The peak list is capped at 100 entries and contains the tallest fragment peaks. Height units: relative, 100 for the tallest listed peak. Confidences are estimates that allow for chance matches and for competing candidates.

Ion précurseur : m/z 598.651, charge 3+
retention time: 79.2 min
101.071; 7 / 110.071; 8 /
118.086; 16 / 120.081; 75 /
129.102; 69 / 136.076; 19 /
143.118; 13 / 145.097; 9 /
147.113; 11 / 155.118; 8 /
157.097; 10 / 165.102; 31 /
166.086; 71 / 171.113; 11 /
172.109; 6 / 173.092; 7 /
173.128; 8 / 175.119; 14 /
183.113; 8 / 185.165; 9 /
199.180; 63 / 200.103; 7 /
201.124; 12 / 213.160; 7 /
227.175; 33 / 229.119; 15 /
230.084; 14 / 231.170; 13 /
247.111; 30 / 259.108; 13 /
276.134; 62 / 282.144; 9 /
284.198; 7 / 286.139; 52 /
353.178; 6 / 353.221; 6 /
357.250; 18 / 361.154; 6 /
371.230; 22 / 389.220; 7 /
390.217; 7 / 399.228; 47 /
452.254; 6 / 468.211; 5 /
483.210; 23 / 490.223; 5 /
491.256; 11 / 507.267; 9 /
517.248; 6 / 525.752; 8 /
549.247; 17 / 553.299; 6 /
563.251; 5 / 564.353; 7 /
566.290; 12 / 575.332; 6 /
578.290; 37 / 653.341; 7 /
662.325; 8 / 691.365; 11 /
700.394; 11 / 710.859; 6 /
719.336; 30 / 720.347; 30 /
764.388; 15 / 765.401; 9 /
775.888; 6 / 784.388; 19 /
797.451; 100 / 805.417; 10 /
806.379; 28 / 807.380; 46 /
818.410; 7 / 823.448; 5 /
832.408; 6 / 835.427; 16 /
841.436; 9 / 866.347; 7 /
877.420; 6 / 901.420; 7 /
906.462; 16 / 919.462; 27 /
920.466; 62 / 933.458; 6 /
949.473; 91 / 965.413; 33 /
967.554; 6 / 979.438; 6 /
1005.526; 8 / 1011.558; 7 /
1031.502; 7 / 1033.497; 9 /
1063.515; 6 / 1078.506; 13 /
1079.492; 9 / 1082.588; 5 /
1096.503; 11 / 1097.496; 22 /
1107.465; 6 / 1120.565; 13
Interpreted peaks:
y1 +R: 175.119
y4 +TQS: 491.256
y5 +S: 578.290
y6 +L: 691.365
y7 +N: 805.417
y8 +T: 906.462
y9 +V: 1005.526
y10 +D: 1120.565
y12++ +GK: 653.341
y13++ +D: 710.859
y14++ +F: 784.388
b2 +IL: 227.175
y14-NH3++: 775.888
y15-NH3++: 832.408
a2: 199.180
immonium Q: 101.071
immonium F: 120.081
Possible peptides: {"ILFDGKDVTNLSTQSR": 0.99}
Bond coverage: 11 of 15
Observed mass: 1792.931 Da
Order not shown by the fragments: G5-K6, T13-S15
Likely co-fragmented peptide: VM(ox)NADRFDLV (2+, m/z 598.29): y1 118.086, y2 231.170, b2 247.111, b3 361.154, y7 835.427, y8 949.473, b8 965.413, y9 1096.503

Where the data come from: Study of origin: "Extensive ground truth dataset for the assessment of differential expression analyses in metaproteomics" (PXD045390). The proteins underwent trypsin digestion. MS instrument: Orbitrap Exploris 480 | fragmentation: HCD.